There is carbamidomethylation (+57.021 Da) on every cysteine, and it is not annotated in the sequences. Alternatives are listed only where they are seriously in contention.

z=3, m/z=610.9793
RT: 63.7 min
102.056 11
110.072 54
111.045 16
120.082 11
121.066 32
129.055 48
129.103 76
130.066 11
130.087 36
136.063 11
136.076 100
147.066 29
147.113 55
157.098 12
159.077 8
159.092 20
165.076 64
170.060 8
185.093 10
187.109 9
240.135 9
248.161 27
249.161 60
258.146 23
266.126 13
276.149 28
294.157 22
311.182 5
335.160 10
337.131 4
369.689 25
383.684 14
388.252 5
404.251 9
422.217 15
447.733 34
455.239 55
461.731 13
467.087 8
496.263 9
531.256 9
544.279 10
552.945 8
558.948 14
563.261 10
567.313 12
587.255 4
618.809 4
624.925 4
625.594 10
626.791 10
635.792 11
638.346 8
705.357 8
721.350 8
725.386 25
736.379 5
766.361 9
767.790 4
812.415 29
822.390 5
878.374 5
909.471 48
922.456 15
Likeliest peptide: GVHQKEGWPSSAYGVTK (confidence 99%)
Chemical formula: C82H123N23O25 | Monoisotopic mass: 1829.9060 Da | Mass error: +5.5 ppm | Share of listed intensity explained: 59% | Backbone bonds with an ion: 11 of 16 | From protein: Carbonyl reductase [NADPH] 1 (CBR1, P16152) | Neutral mass: 1829.916 Da | Order not shown by the fragments: G1-V2, K5-G7, S11-A12, G14-V15
Fragment assignments: immonium E (102.06), immonium H (110.07), a2 (129.10), y1-NH3 (130.09), immonium Y (136.08), y1 (147.11), b2 (157.10), internal SA (159.08), immonium W (159.09), internal PS (185.09), internal KE-H2O (240.14), y2 (248.16), internal KE (258.15), internal HQ (266.13), b3-H2O (276.15), b3 (294.16), y4 (404.25), b4 (422.22), y9 2+ (455.24), b8 2+ (461.73), y15 3+ (558.95), y5 (567.31), y13 2+ (705.36), y7 (725.39), b7 (736.38), y8 (812.42), y9 (909.47), b8 (922.46)

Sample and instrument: The specimen is from Homo sapiens. The sample: method: Q Exactive, LC-MS/MS. The digesting enzyme was trypsin. Spectra were acquired by HCD fragmentation.